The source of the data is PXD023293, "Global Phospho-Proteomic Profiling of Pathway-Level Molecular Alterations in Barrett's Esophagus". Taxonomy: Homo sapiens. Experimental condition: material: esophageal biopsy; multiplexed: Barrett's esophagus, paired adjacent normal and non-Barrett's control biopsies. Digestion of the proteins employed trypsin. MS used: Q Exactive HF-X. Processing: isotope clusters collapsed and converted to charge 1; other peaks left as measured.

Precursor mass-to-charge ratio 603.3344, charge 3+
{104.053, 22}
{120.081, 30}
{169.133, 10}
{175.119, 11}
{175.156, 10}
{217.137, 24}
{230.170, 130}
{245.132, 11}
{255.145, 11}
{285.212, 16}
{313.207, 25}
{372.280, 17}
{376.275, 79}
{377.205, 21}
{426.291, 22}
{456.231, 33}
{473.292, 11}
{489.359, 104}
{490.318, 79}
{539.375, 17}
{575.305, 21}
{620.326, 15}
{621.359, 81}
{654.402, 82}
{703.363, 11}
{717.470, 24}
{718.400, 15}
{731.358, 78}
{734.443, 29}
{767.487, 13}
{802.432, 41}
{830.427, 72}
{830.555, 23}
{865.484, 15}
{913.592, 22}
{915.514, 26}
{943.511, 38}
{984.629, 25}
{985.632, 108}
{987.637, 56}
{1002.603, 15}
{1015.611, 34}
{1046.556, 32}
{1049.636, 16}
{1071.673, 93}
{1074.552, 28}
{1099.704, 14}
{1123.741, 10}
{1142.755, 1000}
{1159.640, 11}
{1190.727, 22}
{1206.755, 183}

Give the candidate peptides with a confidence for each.
RGQNFQVLMIMNK[+229.1629] (99%)

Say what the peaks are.
imm M (104.053); imm F (120.081); whole tag (230.170); y1 (376.275); b4 (456.231); y2-17 (473.292); y2 (490.318); y3 (621.359); a6 (703.363); b6 (731.358); y4 (734.443); a7 (802.432); b7 (830.427); y5 (865.484); a8 (915.514); b8 (943.511); a9 (1046.556); b9 (1074.552)

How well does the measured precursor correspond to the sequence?
Taking 603.3339 as the calculated m/z, the error equals +0.8 ppm.

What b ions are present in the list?
b4, b6, b7, b8 and b9.

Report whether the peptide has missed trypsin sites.
1, C-terminal to R1.